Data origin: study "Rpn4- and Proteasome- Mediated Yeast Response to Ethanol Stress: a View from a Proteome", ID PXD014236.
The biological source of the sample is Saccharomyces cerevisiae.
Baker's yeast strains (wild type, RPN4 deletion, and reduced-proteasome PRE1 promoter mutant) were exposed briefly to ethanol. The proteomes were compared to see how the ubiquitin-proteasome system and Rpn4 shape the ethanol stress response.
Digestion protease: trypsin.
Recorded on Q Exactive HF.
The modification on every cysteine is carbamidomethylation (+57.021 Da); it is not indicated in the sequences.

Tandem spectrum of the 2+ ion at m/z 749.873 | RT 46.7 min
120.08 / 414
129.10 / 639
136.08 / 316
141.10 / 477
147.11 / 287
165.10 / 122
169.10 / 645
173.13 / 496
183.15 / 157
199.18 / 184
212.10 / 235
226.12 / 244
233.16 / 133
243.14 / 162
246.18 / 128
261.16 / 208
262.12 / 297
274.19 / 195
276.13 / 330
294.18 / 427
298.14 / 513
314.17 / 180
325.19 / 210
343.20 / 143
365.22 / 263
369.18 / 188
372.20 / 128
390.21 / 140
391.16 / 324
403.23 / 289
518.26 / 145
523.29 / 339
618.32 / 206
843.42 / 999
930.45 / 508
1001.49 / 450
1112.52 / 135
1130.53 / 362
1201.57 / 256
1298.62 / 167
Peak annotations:
a2 173.13
y2 274.19
PAE internal 298.14
PAEA internal 369.18
y3 403.23
y4 518.26
y7 843.42
y8 930.45
y9 1001.49
y10-18 1112.52
y10 1130.53
y11 1201.57
y12 1298.62
Call: TVPAEASPVEDEVR
P(correct): 0.99
Modified residues: none; Theoretical neutral mass: 1497.7311 Da; Taxon: Saccharomyces cerevisiae; Residues the ladder does not order: T1-V2, P8-E10, V13-R14